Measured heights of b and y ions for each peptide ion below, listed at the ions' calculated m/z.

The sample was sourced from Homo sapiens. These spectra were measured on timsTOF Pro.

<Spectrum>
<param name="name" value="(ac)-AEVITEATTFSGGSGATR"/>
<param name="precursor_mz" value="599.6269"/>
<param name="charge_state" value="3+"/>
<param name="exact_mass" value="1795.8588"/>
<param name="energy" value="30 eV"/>
<mz>521.252 671.815 728.357 842.413 958.473 1041.496</mz>
<i>1000 543 301 507 380 177</i>
<label>"y11²⁺" "y14²⁺" "y15²⁺" "y17²⁺" "b9" "y11"</label>
</Spectrum>

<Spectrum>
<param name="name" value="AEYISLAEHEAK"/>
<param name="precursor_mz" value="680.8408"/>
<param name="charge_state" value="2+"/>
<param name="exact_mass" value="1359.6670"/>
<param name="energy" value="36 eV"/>
<mz>364.150 484.251 564.266 613.294 684.331 748.388 797.415 884.447 997.531 1160.595</mz>
<i>782 636 664 818 536 591 573 1000 864 773</i>
<label>"b3" "y4" "b5" "y5" "y6" "b7" "y7" "y8" "y9" "y10"</label>
</Spectrum>

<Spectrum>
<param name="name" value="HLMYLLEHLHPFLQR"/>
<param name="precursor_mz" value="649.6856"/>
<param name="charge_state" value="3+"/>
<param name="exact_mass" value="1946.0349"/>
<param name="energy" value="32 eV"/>
<mz>251.150 382.191 399.224 519.266 524.296 563.330 575.807 644.337 645.359 658.338 660.383 692.863 701.901 771.422 797.442 848.953 900.465 905.495 910.526 1037.524 1047.585 1150.608 1289.711 1402.795</mz>
<i>909 483 551 648 710 472 608 324 284 176 693 830 466 335 614 409 1000 676 216 330 523 284 409 392</i>
<label>"b2" "b3" "y6²⁺" "b8²⁺" "y8²⁺" "y4" "b9²⁺" "b10²⁺" "y10²⁺" "b5" "y5" "b11²⁺" "y11²⁺" "b6" "y6" "y13²⁺" "b7" "y14²⁺" "y7" "b8" "y8" "b9" "y10" "y11"</label>
</Spectrum>

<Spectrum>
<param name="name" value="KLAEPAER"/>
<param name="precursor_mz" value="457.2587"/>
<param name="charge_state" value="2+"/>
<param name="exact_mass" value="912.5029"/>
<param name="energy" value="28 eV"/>
<mz>313.223 472.251 601.294 672.331 739.398 785.415</mz>
<i>926 749 543 1000 451 583</i>
<label>"b3" "y4" "y5" "y6" "b7" "y7"</label>
</Spectrum>

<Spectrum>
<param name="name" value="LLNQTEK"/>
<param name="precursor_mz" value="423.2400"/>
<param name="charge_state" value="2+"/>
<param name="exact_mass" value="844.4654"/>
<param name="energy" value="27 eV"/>
<mz>276.155 377.203 505.262 619.305 699.367 732.389</mz>
<i>352 979 485 1000 322 472</i>
<label>"y2" "y3" "y4" "y5" "b6" "y6"</label>
</Spectrum>

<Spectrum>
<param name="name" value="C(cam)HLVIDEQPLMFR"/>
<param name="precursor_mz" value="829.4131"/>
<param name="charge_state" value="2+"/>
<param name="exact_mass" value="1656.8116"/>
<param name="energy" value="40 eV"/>
<mz>298.097 411.181 453.228 510.249 566.312 623.333 663.365 738.360 791.423 867.403 920.466 995.461 1035.493 1148.577 1247.645 1360.729</mz>
<i>1000 694 721 830 640 946 905 524 401 347 564 469 428 551 456 170</i>
<label>"b2" "b3" "y3" "b4" "y4" "b5" "y5" "b6" "y6" "b7" "y7" "b8" "y8" "y9" "y10" "y11"</label>
</Spectrum>

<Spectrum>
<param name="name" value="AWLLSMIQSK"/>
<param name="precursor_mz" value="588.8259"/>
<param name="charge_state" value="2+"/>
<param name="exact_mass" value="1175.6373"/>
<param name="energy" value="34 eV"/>
<mz>258.124 362.203 475.287 606.328 693.360 806.444 815.448 919.528</mz>
<i>959 697 697 808 283 1000 687 556</i>
<label>"b2" "y3" "y4" "y5" "y6" "y7" "b7" "y8"</label>
</Spectrum>

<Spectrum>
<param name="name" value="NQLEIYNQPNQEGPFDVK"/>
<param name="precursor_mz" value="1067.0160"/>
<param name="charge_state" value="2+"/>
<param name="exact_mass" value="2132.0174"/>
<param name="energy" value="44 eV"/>
<mz>356.193 361.208 485.235 598.320 605.329 662.351 761.383 791.393 875.426 1003.484 1100.537 1130.548 1258.606 1372.649</mz>
<i>38 1000 473 348 250 261 447 333 224 99 186 197 348 216</i>
<label>"b3" "y3" "b4" "b5" "y5" "y6" "b6" "y7" "b7" "b8" "b9" "y10" "y11" "y12"</label>
</Spectrum>

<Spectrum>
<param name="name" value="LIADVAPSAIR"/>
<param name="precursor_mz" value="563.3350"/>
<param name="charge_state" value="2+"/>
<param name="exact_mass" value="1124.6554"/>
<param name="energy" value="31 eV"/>
<mz>227.175 288.203 298.213 359.240 413.239 512.308 543.325 583.345 614.362 713.430 828.457 899.495 1012.579</mz>
<i>238 246 138 184 130 93 589 138 928 618 702 1000 101</i>
<label>"b2" "y2" "b3" "y3" "b4" "b5" "y5" "b6" "y6" "y7" "y8" "y9" "y10"</label>
</Spectrum>

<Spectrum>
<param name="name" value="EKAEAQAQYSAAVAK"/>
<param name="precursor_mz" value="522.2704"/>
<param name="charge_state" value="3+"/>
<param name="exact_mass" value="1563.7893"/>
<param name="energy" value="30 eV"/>
<mz>218.150 230.150 317.218 329.164 329.182 355.198 388.255 458.225 459.293 529.262 546.325 657.320 674.331 709.388 728.357 837.446 908.484</mz>
<i>844 551 305 180 353 760 551 527 515 299 653 365 593 443 1000 377 192</i>
<label>"y2" "y5²⁺" "y3" "b6²⁺" "b3" "y7²⁺" "y4" "b4" "y5" "b5" "y6" "b6" "b13²⁺" "y7" "b7" "y8" "y9"</label>
</Spectrum>

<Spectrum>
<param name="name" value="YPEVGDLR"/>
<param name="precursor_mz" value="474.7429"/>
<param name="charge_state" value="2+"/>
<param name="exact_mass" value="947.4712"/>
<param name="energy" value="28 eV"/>
<mz>288.203 390.166 460.251 559.320 688.362 785.415</mz>
<i>639 313 173 484 1000 324</i>
<label>"y2" "b3" "y4" "y5" "y6" "y7"</label>
</Spectrum>

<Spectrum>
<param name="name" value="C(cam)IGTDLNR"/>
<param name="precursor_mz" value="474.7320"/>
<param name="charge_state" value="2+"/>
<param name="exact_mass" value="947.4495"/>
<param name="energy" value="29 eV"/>
<mz>274.122 289.162 331.143 402.246 432.191 517.273 547.218 618.321 675.342 774.345 788.426</mz>
<i>76 77 91 268 96 237 63 256 1000 55 194</i>
<label>"b2" "y2" "b3" "y3" "b4" "y4" "b5" "y5" "y6" "b7" "y7"</label>
</Spectrum>

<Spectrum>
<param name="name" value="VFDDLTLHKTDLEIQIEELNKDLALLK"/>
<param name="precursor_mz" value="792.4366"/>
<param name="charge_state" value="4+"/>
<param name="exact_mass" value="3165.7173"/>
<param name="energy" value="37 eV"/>
<mz>260.197 477.198 557.402 585.811 672.429 699.914 800.524 820.485 884.959 914.567 1049.586 1070.544 1156.694 1526.879</mz>
<i>878 722 931 574 296 931 504 878 1000 800 931 435 669 870</i>
<label>"y2" "b4" "y5" "b10²⁺" "y6" "y12²⁺" "y7" "y14²⁺" "b15²⁺" "y8" "y18²⁺" "b18²⁺" "y10" "y13"</label>
</Spectrum>